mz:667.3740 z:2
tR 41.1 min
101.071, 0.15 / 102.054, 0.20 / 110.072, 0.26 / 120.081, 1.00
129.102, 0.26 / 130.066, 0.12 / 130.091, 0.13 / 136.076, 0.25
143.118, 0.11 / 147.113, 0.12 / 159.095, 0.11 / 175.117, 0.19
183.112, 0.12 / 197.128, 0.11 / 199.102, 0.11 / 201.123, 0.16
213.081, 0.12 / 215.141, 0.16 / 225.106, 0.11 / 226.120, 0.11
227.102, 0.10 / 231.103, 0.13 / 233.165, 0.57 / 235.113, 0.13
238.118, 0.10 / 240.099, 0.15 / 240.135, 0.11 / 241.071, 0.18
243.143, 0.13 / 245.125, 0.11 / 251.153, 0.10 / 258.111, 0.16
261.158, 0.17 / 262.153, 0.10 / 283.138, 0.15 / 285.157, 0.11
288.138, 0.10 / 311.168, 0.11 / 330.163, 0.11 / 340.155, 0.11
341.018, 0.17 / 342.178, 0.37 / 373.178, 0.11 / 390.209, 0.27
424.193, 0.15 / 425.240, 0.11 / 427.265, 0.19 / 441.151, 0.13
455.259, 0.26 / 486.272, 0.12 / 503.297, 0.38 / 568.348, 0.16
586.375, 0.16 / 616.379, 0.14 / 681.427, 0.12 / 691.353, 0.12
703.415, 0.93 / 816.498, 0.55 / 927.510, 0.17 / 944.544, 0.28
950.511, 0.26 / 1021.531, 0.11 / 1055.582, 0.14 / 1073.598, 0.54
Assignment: FLEQLSILQSR
How sure: firm
Mods: none
Calculated monoisotopic mass: 1332.7402 Da
Share of listed intensity explained: 52%
Protein: F-BAR and double SH3 domains protein 1 (FCHSD1, G1SGT2)
Position in protein: 18-28
Observed mass: 1332.733 Da
Order not shown by the fragments: F1-L2
Interpreted peaks:
101.071, 0.15 = Q immonium / 102.054, 0.20 = E immonium / 110.072, 0.26 = ? / 120.081, 1.00 = F immonium
129.102, 0.26 = ? / 130.066, 0.12 = ? / 130.091, 0.13 = ? / 136.076, 0.25 = ?
143.118, 0.11 = ? / 147.113, 0.12 = ? / 159.095, 0.11 = ? / 175.117, 0.19 = y_1
183.112, 0.12 = internal-LS-H2O / 197.128, 0.11 = ? / 199.102, 0.11 = ? / 201.123, 0.16 = internal-LS
213.081, 0.12 = ? / 215.141, 0.16 = ? / 225.106, 0.11 = ? / 226.120, 0.11 = ?
227.102, 0.10 = ? / 231.103, 0.13 = ? / 233.165, 0.57 = a_2 / 235.113, 0.13 = ?
238.118, 0.10 = ? / 240.099, 0.15 = internal-EQ-H2O / 240.135, 0.11 = ? / 241.071, 0.18 = ?
243.143, 0.13 = ? / 245.125, 0.11 = y_2-NH3 / 251.153, 0.10 = ? / 258.111, 0.16 = internal-EQ
261.158, 0.17 = b_2 / 262.153, 0.10 = y_2 / 283.138, 0.15 = ? / 285.157, 0.11 = ?
288.138, 0.10 = ? / 311.168, 0.11 = ? / 330.163, 0.11 = ? / 340.155, 0.11 = ?
341.018, 0.17 = ? / 342.178, 0.37 = ? / 373.178, 0.11 = y_3-NH3 / 390.209, 0.27 = b_3
424.193, 0.15 = ? / 425.240, 0.11 = ? / 427.265, 0.19 = ? / 441.151, 0.13 = ?
455.259, 0.26 = ? / 486.272, 0.12 = y_4-NH3 / 503.297, 0.38 = y_4 / 568.348, 0.16 = ?
586.375, 0.16 = ? / 616.379, 0.14 = y_5 / 681.427, 0.12 = ? / 691.353, 0.12 = ?
703.415, 0.93 = y_6 / 816.498, 0.55 = y_7 / 927.510, 0.17 = b_8-NH3 / 944.544, 0.28 = b_8
950.511, 0.26 = ? / 1021.531, 0.11 = ? / 1055.582, 0.14 = b_9-NH3 / 1073.598, 0.54 = y_9

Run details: In terms of species, the sample is from Oryctolagus cuniculus cuniculus. The study asks whether 18 generations of selection for daily growth in a paternal rabbit line changed seminal traits, seminal plasma and sperm proteome, and fertility, comparing two groups re-derived from vitrified embryos. This dataset is the spectral library for spermatozoon membrane proteins, built from a pool of all membrane samples. The sample: strain: paternal line R; material: spermatozoa. Proteolysis: trypsin. The data come from TripleTOF 5600.